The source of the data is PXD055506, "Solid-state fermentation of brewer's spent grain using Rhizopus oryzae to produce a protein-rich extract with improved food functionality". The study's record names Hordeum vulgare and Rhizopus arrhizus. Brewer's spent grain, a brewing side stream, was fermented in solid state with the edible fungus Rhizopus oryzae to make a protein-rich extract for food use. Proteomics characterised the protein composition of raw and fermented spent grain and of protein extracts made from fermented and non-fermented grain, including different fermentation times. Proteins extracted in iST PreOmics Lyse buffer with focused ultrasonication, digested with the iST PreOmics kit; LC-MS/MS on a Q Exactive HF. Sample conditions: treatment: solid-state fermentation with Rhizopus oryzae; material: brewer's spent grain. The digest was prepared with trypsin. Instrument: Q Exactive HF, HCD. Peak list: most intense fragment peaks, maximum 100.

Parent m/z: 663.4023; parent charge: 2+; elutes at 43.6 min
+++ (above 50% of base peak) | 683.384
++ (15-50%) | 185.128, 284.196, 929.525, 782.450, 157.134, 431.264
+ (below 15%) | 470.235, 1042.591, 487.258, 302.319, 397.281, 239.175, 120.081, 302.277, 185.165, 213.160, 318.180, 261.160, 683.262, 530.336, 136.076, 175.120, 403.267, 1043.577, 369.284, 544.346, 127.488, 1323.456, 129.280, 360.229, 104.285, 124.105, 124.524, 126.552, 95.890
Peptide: AIVIFVPVPSQR (99%)
Mods: none
Calculated monoisotopic mass: 1324.7867 Da
Precursor mass error: +2.5 ppm
Explained intensity: 75%
Backbone bonds with an ion: 7 of 11
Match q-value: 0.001
Measured neutral mass: 1324.790 Da
Order not fixed by the main ion series: A1-I2, P7-V8, P9-Q11
Ion assignments:
y_1 175.120
y_4 487.258
y_6 683.384
y_7 782.450
y_8 929.525
y_9 1042.591
b_2 185.128
b_3 284.196
b_4 397.281
b_5 544.346
y_4-NH3 470.235
a_2 157.134
a_4 369.284
internal-IV-CO 185.165
internal-IV 213.160
internal-IF 261.160
internal-VIF 360.229
immonium F 120.081